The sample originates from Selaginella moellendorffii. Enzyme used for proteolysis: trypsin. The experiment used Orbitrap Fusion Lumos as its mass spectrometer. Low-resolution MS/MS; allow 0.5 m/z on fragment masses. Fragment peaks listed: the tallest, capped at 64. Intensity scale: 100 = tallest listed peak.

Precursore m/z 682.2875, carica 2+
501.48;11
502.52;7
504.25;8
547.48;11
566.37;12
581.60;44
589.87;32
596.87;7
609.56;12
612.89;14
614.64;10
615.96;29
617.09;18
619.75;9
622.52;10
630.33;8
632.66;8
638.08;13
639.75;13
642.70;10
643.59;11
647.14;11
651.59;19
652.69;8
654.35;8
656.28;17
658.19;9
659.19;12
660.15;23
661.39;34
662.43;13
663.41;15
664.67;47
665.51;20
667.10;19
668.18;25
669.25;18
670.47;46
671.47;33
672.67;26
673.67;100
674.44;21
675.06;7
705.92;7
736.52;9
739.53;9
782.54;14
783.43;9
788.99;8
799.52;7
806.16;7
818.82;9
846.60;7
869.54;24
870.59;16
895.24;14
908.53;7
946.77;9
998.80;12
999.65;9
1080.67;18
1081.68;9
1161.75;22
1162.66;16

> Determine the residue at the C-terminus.
Arginine [R].

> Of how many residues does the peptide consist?
Its length is 11 residues.

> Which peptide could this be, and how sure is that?
TTYESTDDEFR (confidence 95%)

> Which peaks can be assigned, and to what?
y4 566.37; y7 869.54; y9++ 581.60; b8-H2O 895.24; parent-H2O++ 673.67; y7 M+1 870.59

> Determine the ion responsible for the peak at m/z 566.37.
Peak m/z 566.37 -> y4: the last 4 residues (DEFR), charge 1+.